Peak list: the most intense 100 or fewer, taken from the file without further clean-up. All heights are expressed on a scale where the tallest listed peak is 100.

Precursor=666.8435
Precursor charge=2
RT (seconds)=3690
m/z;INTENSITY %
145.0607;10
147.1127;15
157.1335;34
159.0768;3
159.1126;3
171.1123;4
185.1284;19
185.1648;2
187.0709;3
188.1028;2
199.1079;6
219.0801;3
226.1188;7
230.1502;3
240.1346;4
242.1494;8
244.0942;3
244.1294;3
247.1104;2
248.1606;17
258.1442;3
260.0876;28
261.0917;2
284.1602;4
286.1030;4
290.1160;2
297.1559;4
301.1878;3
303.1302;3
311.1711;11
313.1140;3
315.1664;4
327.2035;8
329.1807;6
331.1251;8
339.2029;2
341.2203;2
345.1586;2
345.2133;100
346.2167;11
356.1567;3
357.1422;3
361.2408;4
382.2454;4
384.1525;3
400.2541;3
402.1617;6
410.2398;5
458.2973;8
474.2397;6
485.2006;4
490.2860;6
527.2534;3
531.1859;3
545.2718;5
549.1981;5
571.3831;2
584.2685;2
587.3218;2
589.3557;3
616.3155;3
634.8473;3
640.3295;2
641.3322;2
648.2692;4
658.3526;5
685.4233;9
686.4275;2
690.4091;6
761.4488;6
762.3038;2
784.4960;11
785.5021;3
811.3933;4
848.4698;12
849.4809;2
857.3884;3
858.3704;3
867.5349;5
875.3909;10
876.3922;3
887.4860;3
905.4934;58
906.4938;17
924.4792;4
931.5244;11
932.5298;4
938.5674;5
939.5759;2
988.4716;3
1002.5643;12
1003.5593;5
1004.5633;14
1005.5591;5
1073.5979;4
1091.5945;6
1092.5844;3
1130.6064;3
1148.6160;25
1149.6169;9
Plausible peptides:
1. SGDAAM[+15.9949]VNLIPTK	99%
Mods: oxidation on M6
Intensity explained: 53%
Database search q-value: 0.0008
Protein match: Elongation factor 1-alpha (RvY_12370-1, A0A1D1VJB8)
Residues: 396-408
Protein's organism: Ramazzottius varieornatus
Fragment annotation:
- y(3), 345.2133
- b(3), 260.0876
- y(2), 248.1606
- y(1), 147.1127
- y(9), 1002.5643
- y(8), 931.5244
- y(7), 784.4960
- y(3) M+1, 346.2167
- b(9), 875.3909
- b(2), 145.0607
- y(6), 685.4233
- y(4), 458.2973
- y(3)-H2O, 327.2035
- b(4), 331.1251
- internal-M[+15.9949]VNL, 474.2397
- internal-PT, 199.1079
- b(5), 402.1617
- b(6), 549.1981
- y(9) M+1, 1003.5593
- y(9)-CH4SO, 938.5674
- y(8)-CH4SO, 867.5349
- internal-PT-CO, 171.1123
- b(7), 648.2692
- b(10)-CH4SO, 924.4792
- y(10), 1073.5979
- b(6)-CH4SO, 485.2006
- y(8) M+1, 932.5298
- b(9)-CH4SO, 811.3933
- b(9)-H2O, 857.3884
- precursor-CH4SO²⁺, 634.8473
- b(5)-H2O, 384.1525
- b(4)-H2O, 313.1140
- b(9) M+1, 876.3922
- y(7) M+1, 785.5021
- b(6)-H2O, 531.1859
- b(10), 988.4716
- b(9)-NH3, 858.3704
- internal-DA-CO, 159.0768
- y(2)-H2O, 230.1502
- internal-GDA, 244.0942
- internal-AM[+15.9949], 219.0801
- internal-DA, 187.0709
- a(4), 303.1302
- b(3) M+1, 261.0917
- b(8), 762.3038
- internal-AAM[+15.9949], 290.1160
- y(9)-CH4SO M+1, 939.5759
- y(6) M+1, 686.4275
- b(7)-CH4SO, 584.2685
- internal-NLI, 341.2203
- internal-M[+15.9949]V, 247.1104
- y(5), 571.3831

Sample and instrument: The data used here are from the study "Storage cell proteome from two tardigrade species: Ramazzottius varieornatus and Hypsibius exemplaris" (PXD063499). Species listed for the study: Ramazzottius varieornatus and Hypsibius exemplaris. Experimental condition: material: storage cells; treatment: starved 48 h. Proteins were subjected to digestion with trypsin. The instrument in this experiment was Orbitrap Exploris 480; ions were fragmented by HCD.